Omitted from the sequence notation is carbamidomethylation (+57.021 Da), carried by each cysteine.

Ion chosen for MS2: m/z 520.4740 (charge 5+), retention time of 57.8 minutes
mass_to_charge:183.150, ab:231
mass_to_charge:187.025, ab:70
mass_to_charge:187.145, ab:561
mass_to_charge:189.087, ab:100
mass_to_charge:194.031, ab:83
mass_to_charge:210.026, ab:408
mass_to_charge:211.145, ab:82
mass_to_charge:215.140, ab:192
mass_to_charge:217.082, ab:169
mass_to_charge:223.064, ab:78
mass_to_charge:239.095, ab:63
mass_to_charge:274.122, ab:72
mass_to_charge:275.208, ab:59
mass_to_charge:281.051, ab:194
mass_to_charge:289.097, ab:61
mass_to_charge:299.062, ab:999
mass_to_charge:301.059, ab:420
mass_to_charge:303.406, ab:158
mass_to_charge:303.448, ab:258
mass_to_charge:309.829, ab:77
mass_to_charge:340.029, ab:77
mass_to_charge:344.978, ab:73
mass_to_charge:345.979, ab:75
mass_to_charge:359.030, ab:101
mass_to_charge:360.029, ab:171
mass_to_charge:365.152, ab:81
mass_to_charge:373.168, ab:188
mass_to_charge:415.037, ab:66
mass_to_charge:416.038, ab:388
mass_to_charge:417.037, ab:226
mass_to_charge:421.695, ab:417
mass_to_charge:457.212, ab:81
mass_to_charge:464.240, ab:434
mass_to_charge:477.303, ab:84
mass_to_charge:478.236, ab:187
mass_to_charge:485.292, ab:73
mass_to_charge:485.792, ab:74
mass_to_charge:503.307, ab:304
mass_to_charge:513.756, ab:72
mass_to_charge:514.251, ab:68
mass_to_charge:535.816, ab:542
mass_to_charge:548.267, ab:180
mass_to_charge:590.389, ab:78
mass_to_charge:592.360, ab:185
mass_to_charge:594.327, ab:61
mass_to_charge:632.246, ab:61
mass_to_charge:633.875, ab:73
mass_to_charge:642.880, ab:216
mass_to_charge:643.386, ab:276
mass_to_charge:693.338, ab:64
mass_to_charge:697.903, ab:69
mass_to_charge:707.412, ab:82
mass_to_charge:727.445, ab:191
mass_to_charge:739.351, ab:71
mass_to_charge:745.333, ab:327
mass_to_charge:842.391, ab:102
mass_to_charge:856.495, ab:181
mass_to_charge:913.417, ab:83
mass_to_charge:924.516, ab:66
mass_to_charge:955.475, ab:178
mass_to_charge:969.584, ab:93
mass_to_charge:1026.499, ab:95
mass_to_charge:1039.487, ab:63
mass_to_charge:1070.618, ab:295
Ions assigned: 274.122 b2; 275.208 y2; 289.097 int(ACG); 373.168 b6++; 421.695 b7++; 477.303 y4; 478.236 b8++; 485.292 y8++; 485.792 y8++ M+1; 513.756 b9++; 535.816 y9++; 590.389 y5; 592.360 y10++; 633.875 y11-H2O++; 642.880 y11++; 643.386 y11++ M+1; 697.903 y13-H2O++; 727.445 y6; 745.333 b6; 842.391 b7; 856.495 y7; 955.475 b8; 969.584 y8; 1026.499 b9; 1070.618 y9
Best hit: LCERGEPIACGATITLEHLTTKK
Assignment confidence: 99%
Mods: only the fixed ones; Theoretical neutral mass: 2597.3305 Da; Error: +1.2 ppm; Share of listed intensity explained: 37%; Backbone bonds with an ion: 14 of 22; Protein: MIR domain-containing protein (Dvir\GJ11011, B4M4W7); Precursor neutral mass: 2597.334 Da; Order not shown by the fragments: L1-C2, E3-E6, C10-A12

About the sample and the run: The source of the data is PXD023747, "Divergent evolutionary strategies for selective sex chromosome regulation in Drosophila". Sample organism: Drosophila virilis. The sample: treatment: FLAG-only control pull-down; extract: anti-FLAG affinity purification, on-bead tryptic digest. Digest: trypsin. The peptide ions were fragmented by HCD; the mass spectrometer was Q Exactive HF.